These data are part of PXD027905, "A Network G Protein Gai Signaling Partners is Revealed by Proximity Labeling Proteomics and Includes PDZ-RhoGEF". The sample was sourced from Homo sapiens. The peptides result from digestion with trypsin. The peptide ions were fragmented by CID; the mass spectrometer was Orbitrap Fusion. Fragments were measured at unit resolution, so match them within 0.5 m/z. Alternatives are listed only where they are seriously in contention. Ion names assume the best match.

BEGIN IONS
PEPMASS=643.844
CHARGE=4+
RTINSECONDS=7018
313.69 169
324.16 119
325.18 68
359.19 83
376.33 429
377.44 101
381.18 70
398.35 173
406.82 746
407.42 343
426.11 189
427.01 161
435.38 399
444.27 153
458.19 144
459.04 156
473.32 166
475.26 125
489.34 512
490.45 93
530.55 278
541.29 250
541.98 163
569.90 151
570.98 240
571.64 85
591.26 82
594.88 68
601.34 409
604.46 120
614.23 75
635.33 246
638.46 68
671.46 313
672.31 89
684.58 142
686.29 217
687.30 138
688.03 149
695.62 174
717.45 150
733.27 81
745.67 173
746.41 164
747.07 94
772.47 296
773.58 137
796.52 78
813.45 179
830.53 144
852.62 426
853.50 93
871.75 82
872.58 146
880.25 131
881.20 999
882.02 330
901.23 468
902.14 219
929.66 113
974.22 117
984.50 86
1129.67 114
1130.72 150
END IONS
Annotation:
- y1, 376.33
- y2, 489.34
- y4(2+), 406.82
- y7(2+), 569.90
- y8(2+), 638.46
- y9(2+), 688.03
- y10(2+), 745.67
- y12(2+), 852.62
- y13(2+), 901.23
- y13(3+), 601.34
- b2, 444.27
- b4, 671.46
- b5, 772.47
- b6(2+), 435.38
- b12(2+), 746.41
- b14(2+), 881.20
- b15(2+), 974.22
- y5 or b7, 984.50
- y1+i, 377.44
- y2+i, 490.45
- b4+i, 672.31
- b5+i, 773.58
Likeliest peptide: (tmt)-VDINTPDVDVHGPD(cam)WHLK(tmt) [0.40] / (tmt)-VDINTPDVDVH(cam)GPDWHLK(tmt) [0.25]
Neutral mass: 2571.347 Da